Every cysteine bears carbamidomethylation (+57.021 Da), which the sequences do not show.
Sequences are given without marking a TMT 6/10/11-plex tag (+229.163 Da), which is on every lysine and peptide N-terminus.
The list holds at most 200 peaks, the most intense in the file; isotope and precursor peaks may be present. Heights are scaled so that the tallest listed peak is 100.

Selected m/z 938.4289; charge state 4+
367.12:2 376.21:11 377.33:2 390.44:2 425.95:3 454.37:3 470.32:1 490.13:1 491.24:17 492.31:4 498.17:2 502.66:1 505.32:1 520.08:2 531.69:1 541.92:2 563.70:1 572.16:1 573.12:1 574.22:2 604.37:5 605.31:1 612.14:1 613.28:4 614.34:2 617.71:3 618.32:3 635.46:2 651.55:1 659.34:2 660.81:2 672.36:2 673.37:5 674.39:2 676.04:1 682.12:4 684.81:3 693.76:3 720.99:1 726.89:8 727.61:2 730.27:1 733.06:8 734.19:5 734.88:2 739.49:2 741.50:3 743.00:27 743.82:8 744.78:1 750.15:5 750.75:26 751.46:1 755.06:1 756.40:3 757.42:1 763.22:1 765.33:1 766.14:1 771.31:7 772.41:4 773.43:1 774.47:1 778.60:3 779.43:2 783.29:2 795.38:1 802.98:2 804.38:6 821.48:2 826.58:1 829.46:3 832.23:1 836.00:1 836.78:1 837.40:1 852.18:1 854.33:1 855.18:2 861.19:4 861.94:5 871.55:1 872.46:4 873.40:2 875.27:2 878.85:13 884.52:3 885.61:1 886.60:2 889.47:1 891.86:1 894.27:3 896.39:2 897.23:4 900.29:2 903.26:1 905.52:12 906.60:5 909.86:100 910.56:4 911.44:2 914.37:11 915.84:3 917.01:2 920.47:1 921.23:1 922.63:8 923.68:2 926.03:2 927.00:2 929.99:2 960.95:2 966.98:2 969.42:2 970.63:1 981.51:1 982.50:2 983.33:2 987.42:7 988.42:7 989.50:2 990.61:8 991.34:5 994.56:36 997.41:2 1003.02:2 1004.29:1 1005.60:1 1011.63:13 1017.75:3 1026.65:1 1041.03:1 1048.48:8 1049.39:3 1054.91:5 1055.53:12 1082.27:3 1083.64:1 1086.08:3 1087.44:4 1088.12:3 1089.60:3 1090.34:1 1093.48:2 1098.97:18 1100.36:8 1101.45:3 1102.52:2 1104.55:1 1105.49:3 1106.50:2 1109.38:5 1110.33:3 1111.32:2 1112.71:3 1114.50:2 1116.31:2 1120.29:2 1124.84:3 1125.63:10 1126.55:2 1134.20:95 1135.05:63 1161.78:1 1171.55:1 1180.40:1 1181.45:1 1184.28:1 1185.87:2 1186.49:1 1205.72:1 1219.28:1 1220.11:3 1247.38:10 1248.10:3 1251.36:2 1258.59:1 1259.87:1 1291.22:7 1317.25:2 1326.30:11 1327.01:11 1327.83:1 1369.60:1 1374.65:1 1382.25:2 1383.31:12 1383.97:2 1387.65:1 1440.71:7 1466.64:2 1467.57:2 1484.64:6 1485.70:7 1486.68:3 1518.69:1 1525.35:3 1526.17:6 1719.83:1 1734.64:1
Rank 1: GARPPAAGPGGDEDEDEEDTAPESALDTS[Phospho]LDK (confidence 90%) or GARPPAAGPGGDEDEDEEDTAPESALDT[Phospho]SLDK (confidence 10%)
Positional isomers that this scan does not fully resolve.
Modifications: phosphorylation on S29 | Chemical formula: C146[13C]8H243N38[15N]2O66P | Precursor mass error: +0.8 ppm | Matched intensity: 27% | Bond coverage: 10 of 31 | Residues the ladder does not order: G1-E18, D19-T20, P22-E23, S24-A25, L26-D27
Ion assignments (top candidate): 376.21 (y1), 491.24 (y2), 604.37 (y3), 771.31 (y4), 872.46 (y5), 1100.36 (y7), 1484.64 (y11), 743.00 (y11++), 990.61 (b18++), 1098.97 (b20++), 1134.20 (b21++), 1247.38 (b23++), 1326.30 (b25++), 673.37 (y4-H3PO4), 1525.35 (b29-H3PO4++), 914.37 (precursor-H3PO4++++), 377.33 (y1 13C), 492.31 (y2 13C), 605.31 (y3 13C), 674.39 (y4-H3PO4 13C), 772.41 (y4 13C), 873.40 (y5 13C)

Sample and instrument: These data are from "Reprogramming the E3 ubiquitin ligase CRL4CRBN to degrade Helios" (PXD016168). The specimen is from Homo sapiens. Recorded for this sample: run type: fraction series; strain: Jurkat; material: cells; health: T-cell acute lymphoblastic leukemia cell line; time: 4 hours; tmt channels: vehicle (DMSO) x3, ALV1 1 µM, ALV2 1 µM; fraction: 1. Protease for the digest: trypsin. The peptide ions were fragmented by CID; the mass spectrometer was Orbitrap Fusion Lumos. MS2 resolution: low (0.5 m/z tolerance).